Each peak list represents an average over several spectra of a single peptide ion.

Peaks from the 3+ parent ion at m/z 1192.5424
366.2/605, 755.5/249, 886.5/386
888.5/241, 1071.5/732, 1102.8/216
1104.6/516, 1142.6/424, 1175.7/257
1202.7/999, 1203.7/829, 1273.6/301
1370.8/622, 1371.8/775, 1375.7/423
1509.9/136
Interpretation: IHDLIGTHTDVPAPDM(+15.99)GTN(+0.98)AQTMAWMLDEYSK
ID confidence: 35%
Lower-ranked matches: IHDLIGTHTDVPAPDM(+15.99)GTNAQ(+0.98)TMAWMLDEYSK - 20%
The site of the modification is ambiguous.
Peak identities, assuming the first:
b_3: 366.2
y_8: 1071.5
y_9: 1142.6
b_11: 1202.7
b_11 isotope: 1203.7
y_10: 1273.6
b_13: 1370.8

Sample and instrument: The origin of the sample is Zea mays. Dissociation method: HCD. The fragment scans are low resolution (about ±0.5 m/z).